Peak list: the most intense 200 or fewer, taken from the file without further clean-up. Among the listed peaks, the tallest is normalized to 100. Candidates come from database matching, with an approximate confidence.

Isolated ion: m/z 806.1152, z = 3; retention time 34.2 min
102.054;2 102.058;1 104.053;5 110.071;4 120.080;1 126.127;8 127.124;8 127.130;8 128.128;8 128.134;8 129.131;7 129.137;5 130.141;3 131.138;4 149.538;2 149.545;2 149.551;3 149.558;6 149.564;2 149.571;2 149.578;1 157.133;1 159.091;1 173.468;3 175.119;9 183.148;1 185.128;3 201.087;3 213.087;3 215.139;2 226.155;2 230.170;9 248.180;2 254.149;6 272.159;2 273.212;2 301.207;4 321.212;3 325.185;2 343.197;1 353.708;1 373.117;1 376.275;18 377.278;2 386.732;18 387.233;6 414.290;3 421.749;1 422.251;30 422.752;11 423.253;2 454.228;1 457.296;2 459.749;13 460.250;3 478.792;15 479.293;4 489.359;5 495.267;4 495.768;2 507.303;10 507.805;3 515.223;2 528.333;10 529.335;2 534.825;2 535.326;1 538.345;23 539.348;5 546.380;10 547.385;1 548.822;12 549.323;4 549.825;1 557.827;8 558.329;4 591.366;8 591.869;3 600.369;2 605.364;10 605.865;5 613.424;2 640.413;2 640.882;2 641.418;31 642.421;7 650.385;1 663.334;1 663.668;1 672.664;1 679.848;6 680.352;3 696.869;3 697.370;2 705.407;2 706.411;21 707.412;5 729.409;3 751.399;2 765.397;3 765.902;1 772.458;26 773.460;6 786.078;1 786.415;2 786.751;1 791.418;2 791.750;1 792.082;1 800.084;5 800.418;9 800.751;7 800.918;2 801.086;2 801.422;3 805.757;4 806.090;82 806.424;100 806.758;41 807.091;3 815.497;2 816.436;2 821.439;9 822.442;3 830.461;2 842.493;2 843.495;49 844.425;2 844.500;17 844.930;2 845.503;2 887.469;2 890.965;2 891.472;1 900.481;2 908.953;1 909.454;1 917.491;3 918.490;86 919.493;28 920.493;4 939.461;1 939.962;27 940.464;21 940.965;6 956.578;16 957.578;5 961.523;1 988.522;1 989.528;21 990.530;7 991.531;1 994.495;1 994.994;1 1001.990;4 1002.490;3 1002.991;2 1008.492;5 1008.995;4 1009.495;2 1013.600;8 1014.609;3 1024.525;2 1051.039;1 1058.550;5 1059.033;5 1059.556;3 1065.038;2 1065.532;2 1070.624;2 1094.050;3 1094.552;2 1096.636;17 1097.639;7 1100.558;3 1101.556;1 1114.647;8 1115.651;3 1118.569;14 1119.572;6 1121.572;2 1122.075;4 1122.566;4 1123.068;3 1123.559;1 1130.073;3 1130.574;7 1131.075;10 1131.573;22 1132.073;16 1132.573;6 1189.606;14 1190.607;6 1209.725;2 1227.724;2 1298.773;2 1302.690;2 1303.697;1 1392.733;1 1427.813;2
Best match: (+229.16)-AGVAIMALGTLAEAPDC(+57.02)GLK(+229.16) - 99%
Mods: a TMT 6/10/11-plex tag on the N-terminus, carbamidomethylation on C17 and a TMT 6/10/11-plex tag on K20; Calculated mass: 2415.3271 Da; Mass error: -1.4 ppm; Matched intensity: 46%; Protein's organism: Chaetomium thermophilum; Stretches of unproven order: G2-V3
Marked peaks:
102.054,E immonium
104.053,M immonium
126.127,reporter
127.124,reporter
127.130,reporter
128.128,reporter
128.134,reporter
129.131,reporter
129.137,reporter
130.141,reporter
131.138,reporter
157.133,AI-CO internal
185.128,AI internal
201.087,AE internal
213.087,PD internal
215.139,TL internal
230.170,cleaved tag
254.149,LGT-H2O internal
272.159,LGT internal
273.212,a(1)
301.207,b(1)
343.197,ALGT internal
353.708,y(4)²⁺
373.117,PDC(+57.02) internal
376.275,y(1)
377.278,y(1) 13C
457.296,b(3)
459.749,y(6)²⁺
460.250,y(6)²⁺ 13C
489.359,y(2)
495.267,y(7)²⁺
495.768,y(7)²⁺ 13C
528.333,b(4)
529.335,b(4) 13C
546.380,y(3)
547.385,y(3) 13C
613.424,a(5)
641.418,b(5)
642.421,b(5) 13C
706.411,y(4)
707.412,y(4) 13C
772.458,b(6)
773.460,b(6) 13C
815.497,a(7)
821.439,y(5)
822.442,y(5) 13C
843.495,b(7)
844.500,b(7) 13C
845.503,b(7) 13C2
900.481,y(6)-H2O
918.490,y(6)
919.493,y(6) 13C
920.493,y(6) 13C2
956.578,b(8)
957.578,b(8) 13C
989.528,y(7)
990.530,y(7) 13C
991.531,y(7) 13C2
1013.600,b(9)
1014.609,b(9) 13C
1096.636,b(10)-H2O
1097.639,b(10)-H2O 13C
1100.558,y(8)-H2O
1101.556,y(8)-H2O 13C
1114.647,b(10)
1115.651,b(10) 13C
1118.569,y(8)
1119.572,y(8) 13C
1189.606,y(9)
1190.607,y(9) 13C
1209.725,b(11)-H2O
1227.724,b(11)
1298.773,b(12)
1302.690,y(10)
1303.697,y(10) 13C
1427.813,b(13)

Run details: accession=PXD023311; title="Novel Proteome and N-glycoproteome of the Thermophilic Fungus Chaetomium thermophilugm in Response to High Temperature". Species: Thermochaetoides thermophila. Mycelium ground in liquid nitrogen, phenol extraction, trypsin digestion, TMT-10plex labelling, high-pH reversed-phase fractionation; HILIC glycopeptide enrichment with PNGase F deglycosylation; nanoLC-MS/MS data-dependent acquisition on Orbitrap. The peptides result from digestion with trypsin. The instrument was Q Exactive Plus, and the fragmentation method was HCD.